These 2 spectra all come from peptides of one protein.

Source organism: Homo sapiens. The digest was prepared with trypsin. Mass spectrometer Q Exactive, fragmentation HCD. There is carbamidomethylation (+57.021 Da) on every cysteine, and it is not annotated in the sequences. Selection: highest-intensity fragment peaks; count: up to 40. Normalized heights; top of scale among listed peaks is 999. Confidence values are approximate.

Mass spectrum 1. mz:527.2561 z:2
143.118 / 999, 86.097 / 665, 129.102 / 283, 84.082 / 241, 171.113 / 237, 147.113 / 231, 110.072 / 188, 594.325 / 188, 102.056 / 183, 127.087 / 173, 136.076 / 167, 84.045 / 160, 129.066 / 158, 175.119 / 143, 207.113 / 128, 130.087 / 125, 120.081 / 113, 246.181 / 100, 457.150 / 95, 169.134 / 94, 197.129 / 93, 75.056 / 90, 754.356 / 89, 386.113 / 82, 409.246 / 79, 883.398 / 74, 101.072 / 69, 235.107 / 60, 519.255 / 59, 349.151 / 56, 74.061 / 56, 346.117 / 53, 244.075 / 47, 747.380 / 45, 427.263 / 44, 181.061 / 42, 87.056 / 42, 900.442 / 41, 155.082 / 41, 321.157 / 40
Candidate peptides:
1. GIECGGAYVK (99%)
Fragment ions: immonium E-H2O 84.045 | immonium K-NH3 84.082 | immonium L/I 86.097 | internal GA-CO 101.072 | immonium E 102.056 | internal GA 129.066 | y1-H2O 129.102 | y1-NH3 130.087 | immonium Y 136.076 | a2 143.118 | y1 147.113 | b2 171.113 | internal AY-CO 207.113 | internal AY 235.107 | y2 246.181 | internal CGGA 346.117 | internal GGAY 349.151 | y3 409.246 | y6 594.325 | y7 754.356 | y8 883.398

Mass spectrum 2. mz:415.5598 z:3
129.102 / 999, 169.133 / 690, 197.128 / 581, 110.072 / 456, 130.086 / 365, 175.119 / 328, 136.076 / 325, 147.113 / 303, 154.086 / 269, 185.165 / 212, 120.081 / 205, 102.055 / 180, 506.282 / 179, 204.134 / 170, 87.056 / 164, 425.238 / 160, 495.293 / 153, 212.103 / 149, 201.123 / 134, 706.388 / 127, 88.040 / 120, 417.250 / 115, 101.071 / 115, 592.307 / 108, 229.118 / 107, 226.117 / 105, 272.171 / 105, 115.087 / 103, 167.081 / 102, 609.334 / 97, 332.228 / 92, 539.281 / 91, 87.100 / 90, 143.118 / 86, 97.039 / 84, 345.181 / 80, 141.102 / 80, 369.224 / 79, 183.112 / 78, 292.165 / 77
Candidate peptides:
1. PVIDNPNYKGK (99%)
Fragment ions: immonium N 87.056 | immonium D 88.040 | y1-H2O 129.102 | y1-NH3 130.086 | immonium Y 136.076 | y1 147.113 | a2 169.133 | b2 197.128 | internal ID-CO 201.123 | y2 204.134 | internal NP 212.103 | internal ID 229.118 | internal YK 292.165 | y3 332.228 | y6-NH3(2+) 345.181 | b4 425.238 | y4 495.293 | b5 539.281 | y5-NH3 592.307 | y5 609.334 | y6 706.388

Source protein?
Calnexin (CANX, P27824).

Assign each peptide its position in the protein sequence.
GIECGGAYVK (157-166), PVIDNPNYKGK (372-382).

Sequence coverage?
Coverage: 21 of 592 residues, 4%.